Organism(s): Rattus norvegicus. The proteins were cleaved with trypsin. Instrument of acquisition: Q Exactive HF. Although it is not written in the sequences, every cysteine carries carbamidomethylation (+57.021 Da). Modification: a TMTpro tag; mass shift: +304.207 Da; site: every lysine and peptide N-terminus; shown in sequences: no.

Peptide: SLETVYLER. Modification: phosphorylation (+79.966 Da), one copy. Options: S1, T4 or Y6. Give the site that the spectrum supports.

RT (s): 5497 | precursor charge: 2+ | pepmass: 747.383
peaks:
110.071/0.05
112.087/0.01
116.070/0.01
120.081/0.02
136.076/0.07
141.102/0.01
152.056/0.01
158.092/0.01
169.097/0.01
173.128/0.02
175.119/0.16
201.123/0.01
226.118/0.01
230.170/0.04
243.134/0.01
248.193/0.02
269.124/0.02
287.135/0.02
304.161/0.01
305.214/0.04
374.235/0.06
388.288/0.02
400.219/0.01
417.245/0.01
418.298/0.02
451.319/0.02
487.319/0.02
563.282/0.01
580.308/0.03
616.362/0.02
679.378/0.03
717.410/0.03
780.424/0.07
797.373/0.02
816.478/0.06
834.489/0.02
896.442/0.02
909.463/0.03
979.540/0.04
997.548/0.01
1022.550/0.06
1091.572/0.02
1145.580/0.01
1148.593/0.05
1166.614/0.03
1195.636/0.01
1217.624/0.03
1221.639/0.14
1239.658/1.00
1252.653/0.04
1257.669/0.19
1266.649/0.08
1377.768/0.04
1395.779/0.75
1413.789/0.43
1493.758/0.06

y6 at 780.424, y7 at 909.463 and y8 at 1022.550 will fit S1 but will not fit T4. Agreement with y6 at 780.424, y7 at 909.463 and y8 at 1022.550 is found for S1 but not for Y6. Site assignment: S1 (S[Phospho]LETVYLER).

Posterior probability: 99%
What each peak is:
112.087 → immonium R-17
136.076 → immonium Y
158.092 → y1-17
175.119 → y1
287.135 → y2-17
304.161 → y2
305.214 → cleaved tag
400.219 → y3-17
417.245 → y3
487.319 → b2-98
563.282 → y4-17
580.308 → y4
616.362 → b3-98
679.378 → y5
717.410 → b4-98
780.424 → y6
797.373 → b4-18
816.478 → b5-98
896.442 → b5-18
909.463 → y7
979.540 → b6-98
1022.550 → y8
1493.758 → precursor